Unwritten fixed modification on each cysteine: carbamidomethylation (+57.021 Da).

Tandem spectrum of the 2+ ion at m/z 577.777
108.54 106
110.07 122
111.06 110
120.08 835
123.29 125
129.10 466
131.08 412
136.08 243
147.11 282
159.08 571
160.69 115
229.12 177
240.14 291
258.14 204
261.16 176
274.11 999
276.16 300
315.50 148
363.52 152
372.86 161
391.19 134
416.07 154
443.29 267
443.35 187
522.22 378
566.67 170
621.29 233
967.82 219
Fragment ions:
274.11,b3
120.08,imm F
159.08,b2
129.10,y1-H2O
131.08,a2
522.22,y4
276.16,y2
147.11,y1
621.29,y5
258.14,y2-H2O
229.12,DL internal
261.16,LF internal
391.19,y3
Putative IDs:
1. TGDLFVMDEK (prob. 0.99)
Mods: none | Explained intensity: 67% | Bond coverage: 7 of 9 | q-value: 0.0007 | From protein: AMP-dependent synthetase/ligase domain-containing protein (HMPREF9195_00215, A0AA87TH25) | Location: 408-417 | Neutral mass: 1153.539 Da | Order not shown by the fragments: T1-G2, L4-F5

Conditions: Sample details: material: cell pellet. The proteins were cleaved with trypsin. The experiment used Q Exactive as its mass spectrometer.